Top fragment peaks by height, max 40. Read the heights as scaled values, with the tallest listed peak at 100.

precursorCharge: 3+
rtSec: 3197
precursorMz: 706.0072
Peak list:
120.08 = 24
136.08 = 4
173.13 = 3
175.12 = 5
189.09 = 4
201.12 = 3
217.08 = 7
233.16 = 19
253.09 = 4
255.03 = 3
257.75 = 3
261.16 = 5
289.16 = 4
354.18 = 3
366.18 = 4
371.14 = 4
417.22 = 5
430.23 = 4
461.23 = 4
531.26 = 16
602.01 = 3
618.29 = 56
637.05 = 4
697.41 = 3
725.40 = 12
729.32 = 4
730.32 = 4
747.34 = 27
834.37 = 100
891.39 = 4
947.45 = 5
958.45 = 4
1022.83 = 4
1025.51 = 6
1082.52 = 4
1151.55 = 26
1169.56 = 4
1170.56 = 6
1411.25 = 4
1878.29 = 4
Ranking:
* FLLDHVNADGSISESNQNR: secure, 99%
Modifications: none
Molecular formula: C88H138N28O33
Monoisotopic mass: 2114.9981 Da
Error: +0.8 ppm
Bond coverage: 12 of 18
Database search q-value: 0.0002
Protein: Squalene cyclase C-terminal domain-containing protein (THSYN_14920, A0A2K8U967)
Position in protein: 136-154
Taxon: Candidatus Thiodictyon
Order taken from the database: F1-L2, L3-V6, N7-D9
Marked peaks: imm(F) at 120.08, SI-CO internal at 173.13, y1 at 175.12, SE-CO internal at 189.09, SI internal at 201.12, SE internal at 217.08, a2 at 233.16, DH internal at 253.09, b2 at 261.16, y2 at 289.16, LDH internal at 366.18, y3 at 417.22, y4 at 531.26, y5 at 618.29, a6 at 697.41, b6 at 725.40, y6-H2O at 729.32, y6 at 747.34, y7 at 834.37, y8 at 947.45, b9 at 1025.51, b10 at 1082.52, b11-H2O at 1151.55, b11 at 1169.56, b11 13C at 1170.56

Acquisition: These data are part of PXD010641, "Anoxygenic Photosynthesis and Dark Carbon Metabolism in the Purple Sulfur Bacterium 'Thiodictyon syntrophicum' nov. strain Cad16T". The specimen is from Candidatus Thiodictyon syntrophicum str. Cad16. The sample: strain: Cad16T; genome: GCA_002813775.1; material: cells from in situ dialysis bag culture; medium: autotrophic Pfennig's medium II; setting: Lake Cadagno chemocline, in situ. Peptides were produced with trypsin as the protease. The peptide ions were fragmented by HCD; the mass spectrometer was Q Exactive.